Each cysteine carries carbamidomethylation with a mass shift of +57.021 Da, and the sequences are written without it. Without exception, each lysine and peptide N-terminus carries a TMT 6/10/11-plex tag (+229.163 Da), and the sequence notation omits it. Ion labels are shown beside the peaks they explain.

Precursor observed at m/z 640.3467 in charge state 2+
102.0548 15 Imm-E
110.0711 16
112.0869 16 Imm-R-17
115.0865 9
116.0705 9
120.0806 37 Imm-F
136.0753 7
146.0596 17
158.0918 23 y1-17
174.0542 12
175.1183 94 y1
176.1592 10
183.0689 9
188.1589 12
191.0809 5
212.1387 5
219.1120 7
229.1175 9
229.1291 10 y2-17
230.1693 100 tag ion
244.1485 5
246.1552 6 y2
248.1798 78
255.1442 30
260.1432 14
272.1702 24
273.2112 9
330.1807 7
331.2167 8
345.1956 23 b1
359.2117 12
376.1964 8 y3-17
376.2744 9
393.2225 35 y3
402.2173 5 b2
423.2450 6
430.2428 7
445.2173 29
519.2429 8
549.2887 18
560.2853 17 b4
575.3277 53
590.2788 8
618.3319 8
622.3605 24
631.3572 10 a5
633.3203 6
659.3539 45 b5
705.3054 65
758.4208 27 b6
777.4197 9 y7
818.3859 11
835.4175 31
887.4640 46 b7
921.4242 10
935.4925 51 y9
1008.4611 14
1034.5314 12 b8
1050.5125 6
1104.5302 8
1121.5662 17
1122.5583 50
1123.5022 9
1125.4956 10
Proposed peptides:
* DGTGVVEFAR, probability 0.99
Mods: only the fixed ones; Formula: C53[13C]4H91N14[15N]O18; Intensity explained: 45%; Protein match: RRM domain-containing protein (NEMVEDRAFT_v1g202761, A7RVI6); Protein positions: 130-139; Residues whose order the peaks leave open: none

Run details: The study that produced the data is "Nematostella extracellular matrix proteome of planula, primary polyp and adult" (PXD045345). This sample is of Nematostella vectensis origin. Sample details: material: decellularized mesoglea (extracellular matrix). The proteins had been digested by trypsin. Measured on Q Exactive.